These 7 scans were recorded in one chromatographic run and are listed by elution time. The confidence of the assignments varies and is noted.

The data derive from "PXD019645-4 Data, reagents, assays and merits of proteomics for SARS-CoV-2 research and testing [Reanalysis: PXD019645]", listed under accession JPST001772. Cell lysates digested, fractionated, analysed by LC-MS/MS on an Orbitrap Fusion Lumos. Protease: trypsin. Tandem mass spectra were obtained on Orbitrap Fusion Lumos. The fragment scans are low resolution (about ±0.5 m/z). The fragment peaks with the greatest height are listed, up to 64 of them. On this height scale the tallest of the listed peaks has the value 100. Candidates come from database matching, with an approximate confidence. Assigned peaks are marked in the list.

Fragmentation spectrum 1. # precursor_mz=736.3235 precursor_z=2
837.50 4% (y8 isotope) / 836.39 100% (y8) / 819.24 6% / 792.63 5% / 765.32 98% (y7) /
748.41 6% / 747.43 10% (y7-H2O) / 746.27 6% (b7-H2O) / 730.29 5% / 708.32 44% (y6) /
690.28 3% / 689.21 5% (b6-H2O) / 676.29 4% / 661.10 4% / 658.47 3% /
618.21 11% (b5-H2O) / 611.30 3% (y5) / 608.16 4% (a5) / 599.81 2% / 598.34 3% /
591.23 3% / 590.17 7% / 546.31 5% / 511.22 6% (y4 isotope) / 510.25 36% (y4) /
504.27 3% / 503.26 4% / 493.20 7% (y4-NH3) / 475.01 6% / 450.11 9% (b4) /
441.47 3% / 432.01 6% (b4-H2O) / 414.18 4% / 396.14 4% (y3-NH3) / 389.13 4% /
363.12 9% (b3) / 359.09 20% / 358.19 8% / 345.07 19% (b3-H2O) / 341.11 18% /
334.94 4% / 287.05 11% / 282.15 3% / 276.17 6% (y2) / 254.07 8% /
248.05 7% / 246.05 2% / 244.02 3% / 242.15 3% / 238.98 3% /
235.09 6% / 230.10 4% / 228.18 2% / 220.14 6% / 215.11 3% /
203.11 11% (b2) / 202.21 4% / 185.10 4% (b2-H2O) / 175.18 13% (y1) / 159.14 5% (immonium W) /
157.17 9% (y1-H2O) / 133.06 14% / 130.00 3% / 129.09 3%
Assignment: DSC[Carbamidomethyl]SWAGPTPHTR, 99%
Observed mass: 1470.632 Da

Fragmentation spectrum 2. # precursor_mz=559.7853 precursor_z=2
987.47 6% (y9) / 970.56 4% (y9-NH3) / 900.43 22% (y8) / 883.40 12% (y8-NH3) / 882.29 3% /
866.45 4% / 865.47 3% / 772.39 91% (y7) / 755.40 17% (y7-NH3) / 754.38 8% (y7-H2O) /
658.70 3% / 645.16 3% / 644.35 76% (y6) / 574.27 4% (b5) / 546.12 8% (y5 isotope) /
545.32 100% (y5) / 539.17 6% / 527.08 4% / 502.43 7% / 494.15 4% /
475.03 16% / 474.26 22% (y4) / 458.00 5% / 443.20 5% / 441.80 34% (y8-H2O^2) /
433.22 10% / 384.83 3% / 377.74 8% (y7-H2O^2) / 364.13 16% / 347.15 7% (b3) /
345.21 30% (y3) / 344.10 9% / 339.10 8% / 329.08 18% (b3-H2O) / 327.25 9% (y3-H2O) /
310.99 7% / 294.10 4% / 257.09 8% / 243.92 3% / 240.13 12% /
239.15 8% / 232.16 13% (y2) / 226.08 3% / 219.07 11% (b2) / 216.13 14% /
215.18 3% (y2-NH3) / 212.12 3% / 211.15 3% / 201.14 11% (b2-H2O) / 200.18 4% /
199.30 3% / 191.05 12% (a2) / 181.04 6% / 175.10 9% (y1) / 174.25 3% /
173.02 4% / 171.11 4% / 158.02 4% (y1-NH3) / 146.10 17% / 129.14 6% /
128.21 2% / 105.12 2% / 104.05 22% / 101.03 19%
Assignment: MSQQVAELGR, 99%
Observed mass: 1117.556 Da

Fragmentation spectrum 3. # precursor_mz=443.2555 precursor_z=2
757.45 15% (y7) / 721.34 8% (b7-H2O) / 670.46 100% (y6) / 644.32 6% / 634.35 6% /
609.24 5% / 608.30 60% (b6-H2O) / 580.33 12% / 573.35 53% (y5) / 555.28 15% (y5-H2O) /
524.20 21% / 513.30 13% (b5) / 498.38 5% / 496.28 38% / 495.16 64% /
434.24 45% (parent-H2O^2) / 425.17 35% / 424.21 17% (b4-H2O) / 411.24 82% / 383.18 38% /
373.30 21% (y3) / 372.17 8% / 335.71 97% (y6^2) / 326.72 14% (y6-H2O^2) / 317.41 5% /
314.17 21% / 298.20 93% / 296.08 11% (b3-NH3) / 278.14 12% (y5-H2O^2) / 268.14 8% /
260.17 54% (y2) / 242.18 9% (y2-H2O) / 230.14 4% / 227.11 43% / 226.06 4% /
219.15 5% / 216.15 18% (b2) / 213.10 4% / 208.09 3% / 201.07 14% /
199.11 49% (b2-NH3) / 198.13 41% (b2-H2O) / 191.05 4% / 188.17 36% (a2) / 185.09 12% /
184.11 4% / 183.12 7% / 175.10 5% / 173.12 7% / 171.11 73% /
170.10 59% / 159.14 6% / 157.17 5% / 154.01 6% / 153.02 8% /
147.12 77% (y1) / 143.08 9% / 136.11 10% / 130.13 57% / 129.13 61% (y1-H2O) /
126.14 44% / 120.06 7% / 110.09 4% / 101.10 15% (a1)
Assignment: QSPEALLK, 99%
Observed mass: 884.496 Da

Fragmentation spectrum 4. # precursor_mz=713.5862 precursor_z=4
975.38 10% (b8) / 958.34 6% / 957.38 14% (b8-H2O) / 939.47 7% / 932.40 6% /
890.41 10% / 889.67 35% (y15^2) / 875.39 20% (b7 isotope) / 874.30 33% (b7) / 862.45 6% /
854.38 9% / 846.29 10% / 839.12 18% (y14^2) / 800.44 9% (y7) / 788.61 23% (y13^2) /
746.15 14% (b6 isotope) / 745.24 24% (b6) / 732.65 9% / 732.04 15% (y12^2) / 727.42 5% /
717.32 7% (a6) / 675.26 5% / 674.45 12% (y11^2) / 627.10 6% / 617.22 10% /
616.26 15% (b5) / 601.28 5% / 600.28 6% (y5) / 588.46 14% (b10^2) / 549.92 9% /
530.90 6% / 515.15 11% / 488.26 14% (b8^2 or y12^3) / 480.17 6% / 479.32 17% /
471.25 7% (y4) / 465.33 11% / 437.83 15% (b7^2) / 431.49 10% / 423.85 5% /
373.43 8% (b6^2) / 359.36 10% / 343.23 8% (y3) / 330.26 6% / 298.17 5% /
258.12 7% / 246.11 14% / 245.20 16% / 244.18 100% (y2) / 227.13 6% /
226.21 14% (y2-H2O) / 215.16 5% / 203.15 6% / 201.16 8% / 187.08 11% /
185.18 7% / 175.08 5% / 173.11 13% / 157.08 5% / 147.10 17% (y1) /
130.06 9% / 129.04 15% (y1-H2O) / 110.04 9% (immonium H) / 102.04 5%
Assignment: C[Carbamidomethyl]LRGEEETVTTLDYSHC[Carbamidomethyl]SLEQVPK, 99%
Observed mass: 2850.316 Da

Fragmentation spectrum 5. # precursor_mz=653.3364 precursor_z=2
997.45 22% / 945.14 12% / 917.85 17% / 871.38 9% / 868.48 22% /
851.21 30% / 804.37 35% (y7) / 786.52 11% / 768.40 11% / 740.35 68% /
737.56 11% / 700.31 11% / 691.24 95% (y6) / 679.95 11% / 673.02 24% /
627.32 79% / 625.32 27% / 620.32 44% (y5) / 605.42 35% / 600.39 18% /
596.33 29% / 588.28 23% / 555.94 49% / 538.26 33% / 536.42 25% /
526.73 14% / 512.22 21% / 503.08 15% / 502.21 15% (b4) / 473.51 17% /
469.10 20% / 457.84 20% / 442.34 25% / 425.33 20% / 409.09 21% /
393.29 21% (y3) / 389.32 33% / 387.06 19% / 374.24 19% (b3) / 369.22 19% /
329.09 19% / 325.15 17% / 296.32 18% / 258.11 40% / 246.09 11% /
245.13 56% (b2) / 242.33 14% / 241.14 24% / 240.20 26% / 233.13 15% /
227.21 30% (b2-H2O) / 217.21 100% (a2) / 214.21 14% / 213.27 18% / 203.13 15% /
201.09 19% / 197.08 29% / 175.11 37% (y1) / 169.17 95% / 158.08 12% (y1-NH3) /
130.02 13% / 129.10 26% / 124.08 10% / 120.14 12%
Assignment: LMEQLANIAM[Oxidation]R, 50%; alternatively LMEQLANLAM[Oxidation]R, 50%
Observed mass: 1304.658 Da

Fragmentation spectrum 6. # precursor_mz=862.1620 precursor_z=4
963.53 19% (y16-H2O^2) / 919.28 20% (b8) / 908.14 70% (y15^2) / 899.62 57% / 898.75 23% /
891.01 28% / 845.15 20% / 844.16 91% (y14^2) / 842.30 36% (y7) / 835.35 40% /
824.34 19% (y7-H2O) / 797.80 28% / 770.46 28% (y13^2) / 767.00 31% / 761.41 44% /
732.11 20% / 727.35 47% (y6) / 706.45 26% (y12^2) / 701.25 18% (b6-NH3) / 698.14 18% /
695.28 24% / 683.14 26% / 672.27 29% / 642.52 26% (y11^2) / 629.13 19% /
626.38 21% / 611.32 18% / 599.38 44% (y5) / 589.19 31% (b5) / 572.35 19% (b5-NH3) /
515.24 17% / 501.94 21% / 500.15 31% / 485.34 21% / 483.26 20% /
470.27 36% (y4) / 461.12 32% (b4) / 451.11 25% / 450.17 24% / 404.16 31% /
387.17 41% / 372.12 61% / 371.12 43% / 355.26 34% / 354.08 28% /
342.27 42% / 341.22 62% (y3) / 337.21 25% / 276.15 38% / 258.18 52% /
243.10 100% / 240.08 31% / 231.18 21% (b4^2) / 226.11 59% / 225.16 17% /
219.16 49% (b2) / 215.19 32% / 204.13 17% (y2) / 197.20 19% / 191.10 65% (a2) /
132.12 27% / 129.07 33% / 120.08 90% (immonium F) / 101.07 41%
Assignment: AFQNQENSVNQEIEQFQQAIEKDKEEHGK, 99%
Observed mass: 3444.619 Da

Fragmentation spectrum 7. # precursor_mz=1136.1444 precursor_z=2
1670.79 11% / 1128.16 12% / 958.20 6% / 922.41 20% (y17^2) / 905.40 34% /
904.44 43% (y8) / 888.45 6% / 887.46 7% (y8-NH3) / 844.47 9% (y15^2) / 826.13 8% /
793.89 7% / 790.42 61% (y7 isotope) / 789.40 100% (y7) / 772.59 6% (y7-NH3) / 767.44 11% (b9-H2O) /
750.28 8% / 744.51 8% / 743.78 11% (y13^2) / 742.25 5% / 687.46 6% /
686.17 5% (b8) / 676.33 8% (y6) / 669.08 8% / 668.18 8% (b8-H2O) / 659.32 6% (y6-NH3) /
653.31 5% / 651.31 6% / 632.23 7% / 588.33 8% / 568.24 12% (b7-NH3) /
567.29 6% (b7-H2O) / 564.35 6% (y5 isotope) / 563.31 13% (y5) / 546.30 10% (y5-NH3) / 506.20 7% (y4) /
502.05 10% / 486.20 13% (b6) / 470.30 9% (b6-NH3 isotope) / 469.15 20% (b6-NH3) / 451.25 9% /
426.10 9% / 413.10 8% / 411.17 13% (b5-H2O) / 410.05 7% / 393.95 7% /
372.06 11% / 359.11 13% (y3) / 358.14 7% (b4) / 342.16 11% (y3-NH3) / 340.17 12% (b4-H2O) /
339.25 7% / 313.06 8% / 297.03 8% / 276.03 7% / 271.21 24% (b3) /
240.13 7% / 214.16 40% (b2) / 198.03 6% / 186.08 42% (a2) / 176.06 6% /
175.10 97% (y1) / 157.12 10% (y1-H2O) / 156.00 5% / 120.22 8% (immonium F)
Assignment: NVGSAGVTVVIVRDDLLGFALR, 99%
Observed mass: 2270.274 Da